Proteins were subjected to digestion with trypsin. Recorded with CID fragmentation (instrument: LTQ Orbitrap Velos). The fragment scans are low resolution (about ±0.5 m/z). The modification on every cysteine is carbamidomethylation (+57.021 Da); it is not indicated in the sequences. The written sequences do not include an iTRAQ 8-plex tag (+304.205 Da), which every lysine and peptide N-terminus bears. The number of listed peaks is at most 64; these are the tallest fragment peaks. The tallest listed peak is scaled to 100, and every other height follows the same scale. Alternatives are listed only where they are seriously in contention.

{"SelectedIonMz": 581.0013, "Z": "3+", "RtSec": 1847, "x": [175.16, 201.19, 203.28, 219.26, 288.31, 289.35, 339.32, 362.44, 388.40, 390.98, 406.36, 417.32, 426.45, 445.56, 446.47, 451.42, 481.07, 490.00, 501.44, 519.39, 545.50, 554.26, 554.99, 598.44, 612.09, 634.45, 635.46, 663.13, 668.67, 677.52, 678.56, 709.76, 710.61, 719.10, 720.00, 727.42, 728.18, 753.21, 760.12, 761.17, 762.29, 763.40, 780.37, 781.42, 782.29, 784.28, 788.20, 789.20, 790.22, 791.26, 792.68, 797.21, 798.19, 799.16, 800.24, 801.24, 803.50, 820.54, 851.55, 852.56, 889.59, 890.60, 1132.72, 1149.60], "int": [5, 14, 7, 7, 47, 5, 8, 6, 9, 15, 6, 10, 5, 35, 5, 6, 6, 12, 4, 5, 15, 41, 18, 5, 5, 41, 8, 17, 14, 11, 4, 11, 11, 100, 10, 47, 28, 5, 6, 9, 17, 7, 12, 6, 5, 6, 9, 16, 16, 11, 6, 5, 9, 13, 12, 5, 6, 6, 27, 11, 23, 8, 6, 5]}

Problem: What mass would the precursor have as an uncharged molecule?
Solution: 1739.982 Da, the result of (m/z minus 1.00728) times 3.

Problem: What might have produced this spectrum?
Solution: TIDEKEELR
Confidence: 0.99
Runners-up: none close

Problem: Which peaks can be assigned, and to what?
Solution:
| m/z | ion |
|---|---|
| 175.16 | y1 |
| 288.31 | y2 |
| 417.32 | y3 |
| 490.00 | y5^2 |
| 554.26 | y6^2 |
| 612.09 | y7^2 |
| 668.67 | y8^2 |
| 406.36 | b1 |
| 519.39 | b2 |
| 634.45 | b3 |
| 598.44 | b5^2 |
| 663.13 | b6^2 |
| 727.42 | b7^2 |
| 784.28 | b8^2 |
| 545.50 | y6-18^2 |
| 501.44 | b2-18 |
| 635.46 | b3 isotope |

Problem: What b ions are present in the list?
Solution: b1, b2, b3, b5, b6, b7 and b8.

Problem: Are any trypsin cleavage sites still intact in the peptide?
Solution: 1 altogether: after K5.